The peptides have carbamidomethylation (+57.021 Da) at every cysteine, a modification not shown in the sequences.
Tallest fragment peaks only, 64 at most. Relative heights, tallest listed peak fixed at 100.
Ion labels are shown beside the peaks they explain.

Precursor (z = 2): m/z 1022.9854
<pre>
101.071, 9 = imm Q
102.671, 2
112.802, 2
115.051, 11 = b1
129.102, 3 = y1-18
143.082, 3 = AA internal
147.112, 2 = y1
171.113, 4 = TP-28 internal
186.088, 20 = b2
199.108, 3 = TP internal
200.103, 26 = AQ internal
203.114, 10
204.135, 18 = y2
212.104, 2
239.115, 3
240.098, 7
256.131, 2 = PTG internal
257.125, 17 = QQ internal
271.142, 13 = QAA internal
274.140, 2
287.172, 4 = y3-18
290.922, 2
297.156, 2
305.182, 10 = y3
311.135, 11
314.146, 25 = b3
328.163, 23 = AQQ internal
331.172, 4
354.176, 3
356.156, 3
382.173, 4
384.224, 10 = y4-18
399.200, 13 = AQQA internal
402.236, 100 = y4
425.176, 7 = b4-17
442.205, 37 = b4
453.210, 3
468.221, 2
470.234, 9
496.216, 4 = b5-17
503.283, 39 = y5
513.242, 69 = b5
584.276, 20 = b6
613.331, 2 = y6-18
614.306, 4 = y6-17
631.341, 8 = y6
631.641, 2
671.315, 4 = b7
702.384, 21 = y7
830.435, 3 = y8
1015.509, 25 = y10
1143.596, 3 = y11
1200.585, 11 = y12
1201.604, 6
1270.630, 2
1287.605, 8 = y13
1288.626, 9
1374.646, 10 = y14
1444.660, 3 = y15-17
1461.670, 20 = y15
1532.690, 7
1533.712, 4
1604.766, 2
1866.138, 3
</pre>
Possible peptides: {"[Carbamyl]-AAQQAASSSGQGQQAQTPTGK": "90%"}
Mods: carbamylation on the N-terminus
Calculated mass: 2043.9570 Da
Precursor error: -0.4 ppm
Share of listed intensity explained: 85%
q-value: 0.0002
Precursor neutral mass: 2043.956 Da
Order not shown by the fragments: G12-Q13

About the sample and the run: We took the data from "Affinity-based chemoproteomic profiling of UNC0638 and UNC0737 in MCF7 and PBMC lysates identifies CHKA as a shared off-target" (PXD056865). The analysed material came from Homo sapiens. Recorded for this sample: strain: MCF7; material: whole cell lysate; extract: affinity pull-down on immobilised UNC0965 (biotinylated UNC0638). Digestion protease: trypsin. Acquisition instrument: Q Exactive. Fragment m/z values are singly charged equivalents where a charge could be assigned, and as recorded otherwise.